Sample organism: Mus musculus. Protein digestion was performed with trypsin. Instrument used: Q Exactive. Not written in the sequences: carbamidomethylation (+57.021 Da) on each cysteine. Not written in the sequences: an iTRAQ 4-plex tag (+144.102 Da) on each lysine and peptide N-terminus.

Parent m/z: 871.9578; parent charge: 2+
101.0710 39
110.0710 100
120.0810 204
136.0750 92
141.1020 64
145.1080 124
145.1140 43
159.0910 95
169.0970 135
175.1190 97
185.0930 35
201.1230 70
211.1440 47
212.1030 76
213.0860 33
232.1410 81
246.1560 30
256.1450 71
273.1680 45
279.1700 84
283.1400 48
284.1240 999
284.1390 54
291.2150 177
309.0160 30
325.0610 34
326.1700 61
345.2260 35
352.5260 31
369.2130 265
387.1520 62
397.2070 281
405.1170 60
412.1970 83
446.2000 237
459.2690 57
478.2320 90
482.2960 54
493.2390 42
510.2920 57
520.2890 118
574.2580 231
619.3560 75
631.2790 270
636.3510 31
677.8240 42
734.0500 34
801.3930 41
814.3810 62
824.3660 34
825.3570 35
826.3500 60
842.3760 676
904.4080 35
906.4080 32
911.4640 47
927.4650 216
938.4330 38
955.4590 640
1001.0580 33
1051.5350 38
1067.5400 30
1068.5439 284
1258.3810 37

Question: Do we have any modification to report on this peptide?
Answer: None.

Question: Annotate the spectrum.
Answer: immonium Q (101.0710) | immonium F (120.0810) | whole tag (145.1080) | a1+ (246.1560) | y2+ (279.1700) | int(QGP) (283.1400) | int(PAD) (284.1240) | int(IPAD) (397.2070) | b3+ (446.2000) | int(PADII) (510.2920) | b4+ (574.2580) | b5+ (631.2790) | a7+ (814.3810) | b7-H2O+ (824.3660) | b7+ (842.3760) | a8+ (927.4650) | b8-NH3+ (938.4330) | b8+ (955.4590) | b9+ (1068.5439)

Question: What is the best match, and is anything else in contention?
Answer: EGDQGPNIIPADIIF [firm]

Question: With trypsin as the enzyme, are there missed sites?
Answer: No missed sites.

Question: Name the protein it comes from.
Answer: DnaJ homolog subfamily B member 13 (Dnajb13, Q80Y75), residues 199 to 213.

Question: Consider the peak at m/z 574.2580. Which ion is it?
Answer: At m/z 574.2580 the ion is b4+, which denotes the first 4 residues (EGDQ), charge 1+.